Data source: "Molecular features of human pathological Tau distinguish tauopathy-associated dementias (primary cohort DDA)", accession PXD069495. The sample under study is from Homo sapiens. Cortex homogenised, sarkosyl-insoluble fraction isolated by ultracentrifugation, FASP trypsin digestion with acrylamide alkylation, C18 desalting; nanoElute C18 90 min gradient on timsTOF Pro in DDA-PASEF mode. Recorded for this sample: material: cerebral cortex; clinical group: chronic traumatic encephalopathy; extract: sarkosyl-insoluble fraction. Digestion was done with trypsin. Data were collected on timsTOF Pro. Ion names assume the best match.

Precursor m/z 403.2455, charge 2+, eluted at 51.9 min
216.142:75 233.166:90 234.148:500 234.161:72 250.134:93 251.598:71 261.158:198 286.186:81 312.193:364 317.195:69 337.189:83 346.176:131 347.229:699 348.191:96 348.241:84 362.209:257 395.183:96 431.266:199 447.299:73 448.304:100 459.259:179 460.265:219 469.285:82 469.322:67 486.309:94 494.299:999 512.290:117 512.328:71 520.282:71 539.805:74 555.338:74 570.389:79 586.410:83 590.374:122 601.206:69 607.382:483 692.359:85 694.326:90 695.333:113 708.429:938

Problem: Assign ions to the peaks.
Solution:
m/z 234.148: y2
m/z 347.229: y3
m/z 494.299: y4
m/z 607.382: y5
m/z 708.429: y6
m/z 312.193: b3
m/z 459.259: b4
m/z 431.266: a4
m/z 233.166: internal-IF-CO
m/z 261.158: internal-IF
m/z 348.191: internal-FLS
m/z 362.209: internal-TIF

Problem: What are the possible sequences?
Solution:
#1 PTIFLSK	95%

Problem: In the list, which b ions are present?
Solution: b3 and b4.

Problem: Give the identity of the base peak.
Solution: The ion observed at m/z 494.299 is y4. It represents the last 4 residues (FLSK), charge 1+.

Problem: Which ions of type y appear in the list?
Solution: y2, y3, y4, y5 and y6.